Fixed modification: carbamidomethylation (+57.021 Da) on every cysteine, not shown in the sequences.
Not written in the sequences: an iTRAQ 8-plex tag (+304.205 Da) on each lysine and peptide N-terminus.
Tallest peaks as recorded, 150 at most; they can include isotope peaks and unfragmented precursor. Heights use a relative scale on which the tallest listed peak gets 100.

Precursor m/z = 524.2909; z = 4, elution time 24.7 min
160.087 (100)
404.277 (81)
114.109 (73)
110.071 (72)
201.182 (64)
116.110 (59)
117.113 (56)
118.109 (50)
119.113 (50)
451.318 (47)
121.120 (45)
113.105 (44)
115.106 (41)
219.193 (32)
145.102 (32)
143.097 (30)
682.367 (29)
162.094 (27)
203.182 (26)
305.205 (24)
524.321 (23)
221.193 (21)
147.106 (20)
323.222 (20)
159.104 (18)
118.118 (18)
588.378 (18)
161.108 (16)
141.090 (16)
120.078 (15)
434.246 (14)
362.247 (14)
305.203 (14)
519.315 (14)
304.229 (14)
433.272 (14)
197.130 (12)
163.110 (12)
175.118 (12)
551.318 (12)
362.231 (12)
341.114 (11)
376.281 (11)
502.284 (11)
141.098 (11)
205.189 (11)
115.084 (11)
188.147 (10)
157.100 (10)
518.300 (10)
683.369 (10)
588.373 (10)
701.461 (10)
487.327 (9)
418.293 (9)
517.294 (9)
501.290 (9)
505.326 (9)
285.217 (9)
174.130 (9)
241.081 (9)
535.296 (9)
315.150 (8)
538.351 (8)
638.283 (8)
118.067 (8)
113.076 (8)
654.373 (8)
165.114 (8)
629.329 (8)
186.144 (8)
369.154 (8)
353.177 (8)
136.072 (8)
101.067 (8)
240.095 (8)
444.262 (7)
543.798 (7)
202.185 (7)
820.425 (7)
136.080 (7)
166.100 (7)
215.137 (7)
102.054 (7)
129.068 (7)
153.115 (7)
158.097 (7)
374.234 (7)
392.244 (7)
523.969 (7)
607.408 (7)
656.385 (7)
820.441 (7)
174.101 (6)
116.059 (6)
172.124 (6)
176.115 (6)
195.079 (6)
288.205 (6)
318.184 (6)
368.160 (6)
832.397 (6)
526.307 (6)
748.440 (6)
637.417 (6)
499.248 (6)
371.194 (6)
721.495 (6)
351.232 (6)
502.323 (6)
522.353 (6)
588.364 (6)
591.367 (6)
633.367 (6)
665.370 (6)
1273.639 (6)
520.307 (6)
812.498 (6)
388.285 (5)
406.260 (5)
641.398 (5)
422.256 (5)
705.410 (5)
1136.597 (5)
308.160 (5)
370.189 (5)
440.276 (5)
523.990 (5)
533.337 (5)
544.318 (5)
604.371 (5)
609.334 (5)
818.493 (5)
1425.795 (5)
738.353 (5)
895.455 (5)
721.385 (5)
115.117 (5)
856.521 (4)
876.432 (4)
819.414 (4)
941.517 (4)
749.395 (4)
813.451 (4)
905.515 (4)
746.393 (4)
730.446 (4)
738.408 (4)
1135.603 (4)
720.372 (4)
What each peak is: 451.318: y1 +K; 588.378: y2 +H; 701.461: y3 +L; 351.232: y3++; 404.277: b1 +V; 551.318: b2 +M(ox); 895.455: b5 +SQE; 1136.597: b7 +IQ; 812.498: y4-NH3; 535.296: y6-NH3++; 376.281: a1; 102.054: imm E; 110.071: imm H; 113.105: reporter ion; 114.109: reporter ion; 115.106: reporter ion; 115.117: reporter ion; 116.110: reporter ion; 117.113: reporter ion; 118.109: reporter ion; 118.118: reporter ion; 119.113: reporter ion; 121.120: reporter ion
Putative IDs:
1) VM(ox)SQEIQEQLHK, probability 90%
Monoisotopic mass: 2093.1400 Da | Intensity explained: 36% | Backbone bonds with an ion: 7 of 11 | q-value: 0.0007 | From protein: Cytoplasmic dynein 1 heavy chain 1 (Dync1h1, Q9JHU4) | Observed mass: 2093.134 Da | Residues the ladder does not order: S3-E5, I6-Q7, E8-Q9

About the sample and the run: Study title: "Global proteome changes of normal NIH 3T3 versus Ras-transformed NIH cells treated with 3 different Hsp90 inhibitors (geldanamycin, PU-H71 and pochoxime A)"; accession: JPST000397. Organism: Mus musculus. Sample conditions: material: cultured fibroblast cells; time: 24 h treatment; medium: DMEM with 10% fetal bovine serum; mixed in run: normal NIH-3T3 and Ras-transformed NIH-3T3 cells treated with vehicle (DMSO), geldanamycin, PU-H71 or pochoxime A. For digestion, trypsin was used. Measured on TripleTOF 5600.